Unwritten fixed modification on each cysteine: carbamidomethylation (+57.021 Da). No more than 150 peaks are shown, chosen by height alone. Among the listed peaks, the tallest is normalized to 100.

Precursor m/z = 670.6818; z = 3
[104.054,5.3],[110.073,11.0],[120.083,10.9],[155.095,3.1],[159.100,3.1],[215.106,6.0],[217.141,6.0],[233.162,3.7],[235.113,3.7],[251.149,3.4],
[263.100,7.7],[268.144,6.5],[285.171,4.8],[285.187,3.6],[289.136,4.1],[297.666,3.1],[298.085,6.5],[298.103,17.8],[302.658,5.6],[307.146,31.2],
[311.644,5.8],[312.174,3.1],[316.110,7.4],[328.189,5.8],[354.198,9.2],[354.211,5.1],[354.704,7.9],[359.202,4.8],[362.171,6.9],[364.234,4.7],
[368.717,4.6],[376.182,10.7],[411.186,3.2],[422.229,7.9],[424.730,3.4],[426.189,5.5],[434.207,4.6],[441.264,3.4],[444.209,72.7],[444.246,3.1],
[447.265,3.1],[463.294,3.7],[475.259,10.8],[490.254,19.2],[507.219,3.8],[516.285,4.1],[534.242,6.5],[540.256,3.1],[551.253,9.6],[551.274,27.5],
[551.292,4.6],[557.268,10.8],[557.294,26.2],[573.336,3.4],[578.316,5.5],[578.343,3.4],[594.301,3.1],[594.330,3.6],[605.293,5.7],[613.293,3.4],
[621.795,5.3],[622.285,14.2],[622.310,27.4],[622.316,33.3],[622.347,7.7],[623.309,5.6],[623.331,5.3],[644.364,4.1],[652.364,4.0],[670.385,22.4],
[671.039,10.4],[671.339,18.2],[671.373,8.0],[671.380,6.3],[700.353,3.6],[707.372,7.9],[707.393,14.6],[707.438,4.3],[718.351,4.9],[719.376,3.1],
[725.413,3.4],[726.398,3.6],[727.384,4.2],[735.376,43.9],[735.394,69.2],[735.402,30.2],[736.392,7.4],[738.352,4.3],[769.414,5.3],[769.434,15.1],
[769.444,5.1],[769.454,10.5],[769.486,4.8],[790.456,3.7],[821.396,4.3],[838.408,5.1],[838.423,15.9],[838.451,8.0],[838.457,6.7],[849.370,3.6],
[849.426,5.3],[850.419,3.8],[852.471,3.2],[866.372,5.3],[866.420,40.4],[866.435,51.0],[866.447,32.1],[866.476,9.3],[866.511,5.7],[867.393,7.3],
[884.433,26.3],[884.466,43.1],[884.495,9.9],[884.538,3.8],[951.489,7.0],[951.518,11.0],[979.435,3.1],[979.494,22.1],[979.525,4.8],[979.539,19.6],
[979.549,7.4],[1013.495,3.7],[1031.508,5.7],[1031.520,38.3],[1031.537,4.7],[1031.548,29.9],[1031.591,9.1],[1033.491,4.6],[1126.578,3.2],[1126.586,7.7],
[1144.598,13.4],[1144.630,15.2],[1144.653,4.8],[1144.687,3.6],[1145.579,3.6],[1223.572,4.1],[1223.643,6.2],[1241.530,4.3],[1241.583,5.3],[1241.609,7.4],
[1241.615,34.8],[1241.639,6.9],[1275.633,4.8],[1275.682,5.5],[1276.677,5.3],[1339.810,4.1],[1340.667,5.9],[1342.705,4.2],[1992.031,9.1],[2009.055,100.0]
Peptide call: QRHEALMLFDVLIHCK
ID confidence: very high
Calculated monoisotopic mass: 2009.0339 Da
Mass error: -5.1 ppm
Explained peaks: Imm-M at 104.054, Imm-H at 110.073, Imm-F at 120.083, int DV at 215.106, int FD-CO at 235.113, int IH at 251.149, int FD at 263.100, b2-NH3 at 268.144, b2 at 285.171, y2-H2O at 289.136, int HC at 298.103, b5-H2O++ at 302.658, y2 at 307.146, int DVL at 328.189, b6-H2O++ at 359.202, int FDV at 362.171, int LIH at 364.234, int LFD at 376.182, int IHC at 411.186, b3 at 422.229, b7-H2O++ at 424.730, y3-H2O at 426.189, y3 at 444.209, int LFDV at 475.259, b8++ at 490.254, y8++ at 516.285, b4-NH3 at 534.242, y4-NH3 at 540.256, b4 at 551.274, y4 at 557.294, b5-NH3 at 605.293, b5 at 622.310, b5 isotope at 623.309, a6 at 707.393, b6-NH3 at 718.351, b12++ at 727.384, b6 at 735.394, b6 isotope at 736.392, y6 at 769.434, a7 at 838.451, b7-NH3 at 849.426, b7-NH3 isotope at 850.419, b14++ at 852.471, b7 at 866.435, y7-H2O at 866.447, y7 at 884.466, a8 at 951.518, b8 at 979.525, y8-H2O at 1013.495, y8 at 1031.537, b9 at 1126.586, y9 at 1144.630, b10-H2O at 1223.643, b10 at 1241.609, y10 at 1275.682, y10 isotope at 1276.677, b11 at 1340.667

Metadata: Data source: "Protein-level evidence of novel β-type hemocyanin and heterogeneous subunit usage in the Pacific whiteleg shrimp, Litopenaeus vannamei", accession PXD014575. This sample is of Penaeus vannamei origin. The sample: material: hemolymph. Proteolytic enzyme: trypsin. The experiment used TripleTOF 5600 as its mass spectrometer.